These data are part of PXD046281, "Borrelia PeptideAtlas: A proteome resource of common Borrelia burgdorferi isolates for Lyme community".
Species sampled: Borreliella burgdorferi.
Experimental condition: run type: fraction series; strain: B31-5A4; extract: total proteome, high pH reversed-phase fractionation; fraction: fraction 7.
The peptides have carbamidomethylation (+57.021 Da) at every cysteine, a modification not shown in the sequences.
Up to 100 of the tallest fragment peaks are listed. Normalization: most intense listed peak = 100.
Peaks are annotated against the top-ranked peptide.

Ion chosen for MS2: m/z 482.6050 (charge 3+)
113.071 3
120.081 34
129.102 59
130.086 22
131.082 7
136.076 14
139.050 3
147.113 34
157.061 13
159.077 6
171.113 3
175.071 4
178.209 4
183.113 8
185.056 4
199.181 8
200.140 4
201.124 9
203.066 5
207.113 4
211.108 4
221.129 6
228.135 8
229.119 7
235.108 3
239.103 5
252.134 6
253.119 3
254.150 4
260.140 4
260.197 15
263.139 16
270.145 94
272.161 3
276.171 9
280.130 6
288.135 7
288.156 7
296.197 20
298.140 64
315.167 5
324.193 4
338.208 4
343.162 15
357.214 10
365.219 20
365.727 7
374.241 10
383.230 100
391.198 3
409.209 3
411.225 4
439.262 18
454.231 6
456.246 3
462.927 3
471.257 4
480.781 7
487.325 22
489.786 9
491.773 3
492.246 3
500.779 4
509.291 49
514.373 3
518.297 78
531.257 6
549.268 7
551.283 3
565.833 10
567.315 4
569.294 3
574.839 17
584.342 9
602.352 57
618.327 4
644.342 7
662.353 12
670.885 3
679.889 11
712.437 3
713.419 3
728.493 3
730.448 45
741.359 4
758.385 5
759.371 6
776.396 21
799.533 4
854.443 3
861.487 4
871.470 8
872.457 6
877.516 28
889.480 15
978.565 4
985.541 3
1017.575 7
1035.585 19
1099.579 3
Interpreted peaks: 383.230 is b3+, 270.145 is b2+, 129.102 is y1-H2O+, 602.352 is y6+, 120.081 is imm F, 147.113 is y1+, 130.086 is y1-NH3+, 365.219 is b3-H2O+, 260.197 is y2+, 343.162 is internal-STPG, 584.342 is y6-H2O+, 644.342 is b5+, 252.134 is b2-H2O+, 315.167 is internal-NLS, 253.119 is b2-NH3+, 1099.579 is b10+
Sequences that fit: {"[Acetyl]-QVIFNLSTPGSLK": 0.99}
PTMs: acetylation on the N-terminus; Error: +0.4 ppm; Bonds covered: 7 of 12; Precursor neutral mass: 1444.793 Da; Order taken from the database: Q1-V2, F4-N5, L6-S7, T8-G10